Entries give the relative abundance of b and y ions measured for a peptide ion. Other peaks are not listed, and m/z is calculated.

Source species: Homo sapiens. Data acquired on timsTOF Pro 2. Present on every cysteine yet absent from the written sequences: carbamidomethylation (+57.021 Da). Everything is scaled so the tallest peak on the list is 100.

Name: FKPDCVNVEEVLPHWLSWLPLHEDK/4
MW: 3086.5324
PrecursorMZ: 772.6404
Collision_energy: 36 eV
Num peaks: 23
369.693 100 y6++
426.235 93 y7++
488.250 60 b4
528.241 64 y4
609.777 85 b10++
641.325 60 y5
648.281 60 b5
715.853 68 b12++
738.378 56 y6
764.379 27 b13++
780.902 45 y12++
829.428 48 y13++
851.462 43 y7
861.392 43 b7
925.948 57 b15++
960.461 44 b8
982.490 84 b16++
1000.025 52 y16++
1026.006 62 b17++
1064.547 66 y17++
1089.503 24 b9
1220.637 18 y20++
1317.614 44 b11

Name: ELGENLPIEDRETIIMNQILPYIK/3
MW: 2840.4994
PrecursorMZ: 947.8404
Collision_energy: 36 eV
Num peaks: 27
429.198 62 b4
520.313 51 y4
543.241 19 b5
616.857 91 y10++
633.397 56 y5
656.325 56 b6
673.399 47 y11++
746.481 49 y6
805.407 50 b14++
874.540 100 y7
984.491 68 b17++
988.583 54 y8
995.504 32 b9
1045.072 62 y17++
1048.520 57 b18++
1093.598 79 y18++
1105.062 38 b19++
1110.531 66 b10
1119.623 46 y9
1150.140 47 y19++
1161.604 64 b20++
1207.162 55 y20++
1210.130 64 b21++
1232.707 35 y10
1300.194 39 y22++
1345.791 54 y11
1496.723 24 b13

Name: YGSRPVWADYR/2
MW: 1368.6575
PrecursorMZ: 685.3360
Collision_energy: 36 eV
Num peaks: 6
338.182 40 y2
464.225 84 b4
660.346 30 b6
710.326 88 y5
906.447 29 y7
1032.490 100 b9

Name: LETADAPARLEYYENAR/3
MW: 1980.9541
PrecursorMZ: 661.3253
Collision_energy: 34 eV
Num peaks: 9
489.242 100 y4
652.305 46 y5
691.347 37 y11++
726.865 32 y12++
784.379 46 y13++
815.368 46 y6
819.897 40 y14++
870.421 49 y15++
934.942 88 y16++

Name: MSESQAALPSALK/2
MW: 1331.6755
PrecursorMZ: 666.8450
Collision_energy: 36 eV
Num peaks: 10
219.080 75 b2
418.266 41 y4
515.319 71 y5
628.403 44 y6
634.250 100 b6
770.477 29 y8
898.536 19 y9
985.568 43 y10
1114.610 39 y11
1201.642 28 y12

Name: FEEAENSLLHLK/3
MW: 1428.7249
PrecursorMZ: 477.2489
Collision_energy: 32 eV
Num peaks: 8
277.118 92 b2
397.256 57 y3
477.198 100 b4
510.340 68 y4
606.241 55 b5
623.424 23 y5
710.456 69 y6
824.499 54 y7

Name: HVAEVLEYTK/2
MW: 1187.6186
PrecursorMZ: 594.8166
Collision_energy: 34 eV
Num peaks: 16
237.135 80 b2
248.160 17 y2
308.172 70 b3
411.224 95 y3
437.214 51 b4
536.283 100 b5
540.266 41 y4
649.367 91 b6
653.350 76 y5
752.419 60 y6
778.409 37 b7
881.461 14 y7
941.473 19 b8
952.499 69 y8
1042.520 15 b9
1051.567 27 y9

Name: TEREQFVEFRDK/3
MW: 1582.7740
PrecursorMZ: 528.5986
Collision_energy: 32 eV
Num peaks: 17
347.680 19 y5++
387.199 50 b3
397.214 30 y6++
418.241 25 y3
470.748 38 y7++
516.241 20 b4
565.309 65 y4
599.299 30 y9++
644.300 100 b5
677.349 33 y10++
694.352 65 y5
719.341 15 b11++
741.870 41 y11++
791.368 32 b6
793.420 54 y6
940.489 23 y7
1068.547 12 y8